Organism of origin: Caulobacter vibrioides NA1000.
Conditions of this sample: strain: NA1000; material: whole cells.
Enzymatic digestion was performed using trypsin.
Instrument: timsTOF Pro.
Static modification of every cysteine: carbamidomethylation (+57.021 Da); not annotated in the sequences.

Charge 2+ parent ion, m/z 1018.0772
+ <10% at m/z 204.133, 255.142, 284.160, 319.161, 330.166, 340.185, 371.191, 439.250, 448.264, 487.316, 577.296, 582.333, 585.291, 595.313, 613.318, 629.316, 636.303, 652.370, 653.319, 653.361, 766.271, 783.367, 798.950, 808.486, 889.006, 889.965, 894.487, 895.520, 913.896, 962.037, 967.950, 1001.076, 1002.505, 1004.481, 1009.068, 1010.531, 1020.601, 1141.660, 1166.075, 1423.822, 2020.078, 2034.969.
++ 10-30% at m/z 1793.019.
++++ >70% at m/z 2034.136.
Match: LEPVSSPAIPNGTLVIKDGK [strong]
PTMs: none | Formula: C91H155N23O29 | Calculated mass: 2034.1361 Da | Precursor error: +1.8 ppm | Share of listed intensity explained: 19% | Protein: Imidazolonepropionase related amidohydrolase (CCNA_02051, A0A0H3C8U8) | Location: 30-49 | Taxon: Caulobacter vibrioides | Residues whose order the peaks leave open: L1-E2, P7-I9, P10-K17, G19-K20
Peak labels:
- 204.133: y2
- 319.161: y3
- 340.185: b3
- 439.250: b4
- 595.313: b6-H2O
- 613.318: b6
- 798.950: y16++
- 894.487: b9
- 1009.068: p-H2O++
- 1141.660: y11
- 1793.019: y18